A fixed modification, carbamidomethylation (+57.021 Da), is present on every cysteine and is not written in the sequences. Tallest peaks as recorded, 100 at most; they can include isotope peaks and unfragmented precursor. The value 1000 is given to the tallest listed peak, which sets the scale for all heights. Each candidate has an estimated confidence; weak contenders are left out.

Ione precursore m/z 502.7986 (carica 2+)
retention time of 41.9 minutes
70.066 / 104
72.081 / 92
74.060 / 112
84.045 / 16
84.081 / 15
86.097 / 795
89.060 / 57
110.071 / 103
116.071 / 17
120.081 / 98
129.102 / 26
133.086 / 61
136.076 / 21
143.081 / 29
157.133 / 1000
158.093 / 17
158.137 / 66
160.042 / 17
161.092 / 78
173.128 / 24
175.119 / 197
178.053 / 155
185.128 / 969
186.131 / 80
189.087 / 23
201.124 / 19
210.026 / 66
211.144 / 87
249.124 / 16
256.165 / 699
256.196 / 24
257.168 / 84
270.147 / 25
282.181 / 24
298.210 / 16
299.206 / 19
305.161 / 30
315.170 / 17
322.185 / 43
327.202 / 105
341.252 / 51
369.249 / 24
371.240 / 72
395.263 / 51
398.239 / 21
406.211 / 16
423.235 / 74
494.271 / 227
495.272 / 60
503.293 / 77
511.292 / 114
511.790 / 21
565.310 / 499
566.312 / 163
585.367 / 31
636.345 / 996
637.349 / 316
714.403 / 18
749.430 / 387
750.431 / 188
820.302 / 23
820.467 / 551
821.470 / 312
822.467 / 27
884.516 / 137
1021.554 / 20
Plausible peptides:
- ALALAAATFR: confident, 99%
PTMs: none
Monoisotopic mass: 1003.5815 Da
Bonds covered: 8 of 9
Source protein: rRNA/tRNA methylase (RAM_13060, A0A9R0NUU4)
Organism: Amycolatopsis mediterranei
Order not shown by the fragments: A1-L2
Peak assignments: y1 at 175.119; y2 at 322.185; y3 at 423.235; y4 at 494.271; y5 at 565.310; y6 at 636.345; y7 at 749.430; y8 at 820.467; b2 at 185.128; b3 at 256.165; b4 at 369.249; y1-NH3 at 158.093; y2-NH3 at 305.161; y3-NH3 at 406.211; a2 at 157.133; a4 at 341.252; int(AA) at 143.081; int(TF) at 249.124; int(LAL) at 298.210; int(ALAA) at 327.202; imm(T) at 74.060; imm(L/I) at 86.097; imm(F) at 120.081; a2 M+1 at 158.137; b2 M+1 at 186.131; b3 M+1 at 257.168; y4 M+1 at 495.272; y5 M+1 at 566.312; y6 M+1 at 637.349; y7 M+1 at 750.431; y8 M+1 at 821.470; y8 M+2 at 822.467

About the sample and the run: Sample organism: Amycolatopsis mediterranei S699. Conditions of this sample: material: cells. The digest was prepared with trypsin. Instrument | Q Exactive.